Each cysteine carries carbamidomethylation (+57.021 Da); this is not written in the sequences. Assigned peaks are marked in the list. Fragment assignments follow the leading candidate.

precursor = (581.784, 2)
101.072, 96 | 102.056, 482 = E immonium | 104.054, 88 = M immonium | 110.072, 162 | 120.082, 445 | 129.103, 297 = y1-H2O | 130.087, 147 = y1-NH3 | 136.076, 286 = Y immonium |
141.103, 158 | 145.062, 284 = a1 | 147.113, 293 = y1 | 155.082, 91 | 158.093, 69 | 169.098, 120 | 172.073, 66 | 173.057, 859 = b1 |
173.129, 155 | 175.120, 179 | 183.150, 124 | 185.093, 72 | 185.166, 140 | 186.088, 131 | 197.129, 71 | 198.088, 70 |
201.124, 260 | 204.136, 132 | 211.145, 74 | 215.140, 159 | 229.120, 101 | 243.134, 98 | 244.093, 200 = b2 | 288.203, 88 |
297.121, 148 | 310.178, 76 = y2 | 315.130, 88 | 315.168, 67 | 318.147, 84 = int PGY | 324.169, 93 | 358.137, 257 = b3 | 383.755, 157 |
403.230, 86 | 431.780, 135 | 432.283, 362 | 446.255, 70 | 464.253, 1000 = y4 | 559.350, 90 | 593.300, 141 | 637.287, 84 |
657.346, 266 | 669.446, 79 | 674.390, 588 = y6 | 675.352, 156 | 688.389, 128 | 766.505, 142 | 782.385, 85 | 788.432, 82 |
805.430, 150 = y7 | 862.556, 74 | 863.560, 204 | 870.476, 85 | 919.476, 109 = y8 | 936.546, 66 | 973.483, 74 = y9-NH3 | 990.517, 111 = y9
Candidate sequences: {"[+43.0058]-EANMPLPGYK": "99%"}
Chemical formula: C51H79N13O16S | Calculated monoisotopic mass: 1161.5488 Da | Bond coverage: 7 of 9 | From protein: Plastin-3 (PLS3, P13797) | Location: 43-52 | Species: Homo sapiens | Measured neutral mass: 1161.553 Da | Order taken from the database: P5-L6, P7-G8

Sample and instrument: The sample analysed here came from Homo sapiens. The protease used was trypsin. The data were collected using HCD fragmentation.